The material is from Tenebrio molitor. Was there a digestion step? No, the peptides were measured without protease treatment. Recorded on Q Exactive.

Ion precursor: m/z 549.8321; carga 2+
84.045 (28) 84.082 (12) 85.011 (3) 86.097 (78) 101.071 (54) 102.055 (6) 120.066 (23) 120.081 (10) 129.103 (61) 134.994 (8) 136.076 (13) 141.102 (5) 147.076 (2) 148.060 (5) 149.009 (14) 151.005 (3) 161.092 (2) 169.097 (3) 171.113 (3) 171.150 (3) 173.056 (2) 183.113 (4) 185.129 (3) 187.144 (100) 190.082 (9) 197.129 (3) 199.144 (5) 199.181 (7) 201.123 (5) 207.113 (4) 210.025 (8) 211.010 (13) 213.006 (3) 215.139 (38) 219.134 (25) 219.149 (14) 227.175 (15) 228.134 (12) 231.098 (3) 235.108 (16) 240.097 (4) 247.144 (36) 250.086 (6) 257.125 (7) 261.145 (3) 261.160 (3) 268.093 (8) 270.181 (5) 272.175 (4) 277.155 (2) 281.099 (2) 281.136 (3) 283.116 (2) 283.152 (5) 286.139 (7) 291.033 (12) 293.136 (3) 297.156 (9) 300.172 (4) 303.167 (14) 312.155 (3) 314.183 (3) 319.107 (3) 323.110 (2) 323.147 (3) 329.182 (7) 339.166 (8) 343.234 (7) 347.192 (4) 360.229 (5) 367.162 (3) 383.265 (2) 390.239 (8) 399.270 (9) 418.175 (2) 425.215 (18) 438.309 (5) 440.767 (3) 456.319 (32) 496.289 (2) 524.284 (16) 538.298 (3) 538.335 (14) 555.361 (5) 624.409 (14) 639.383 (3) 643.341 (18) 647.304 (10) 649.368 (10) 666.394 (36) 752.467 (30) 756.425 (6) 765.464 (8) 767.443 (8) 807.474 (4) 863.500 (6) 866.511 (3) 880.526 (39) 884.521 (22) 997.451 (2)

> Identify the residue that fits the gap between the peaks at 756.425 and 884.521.
With a residue mass of 128.095, lysine (K) matches the gap of 128.096.

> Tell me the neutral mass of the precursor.
It is 1097.650 Da, since (m/z − 1.00728) × 2 gives that value.

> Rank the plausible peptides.
TIKIPAQQVT
Conf.: 99%

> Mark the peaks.
84.045  Q-NH3 immonium
84.082  K-NH3 immonium
86.097  L/I immonium
101.071  Q immonium
102.055  y1-H2O+
120.066  y1+
141.102  internal PA-CO
169.097  internal PA
187.144  a2+
197.129  b2-H2O+
201.123  y2-H2O+
215.139  b2+
219.134  y2+
228.134  internal QV
257.125  internal QQ
297.156  internal PAQ
329.182  y3-H2O+
343.234  b3+
347.192  y3+
425.215  internal PAQQ
438.309  b4-H2O+
440.767  b8++
456.319  b4+
524.284  internal PAQQV
624.409  b6+
643.341  y6+
752.467  b7+
756.425  y7+
863.500  b8-NH3+
866.511  y8-H2O+
880.526  b8+
884.521  y8+

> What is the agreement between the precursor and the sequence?
With a calculated m/z of 549.8295, the error comes to +4.7 ppm.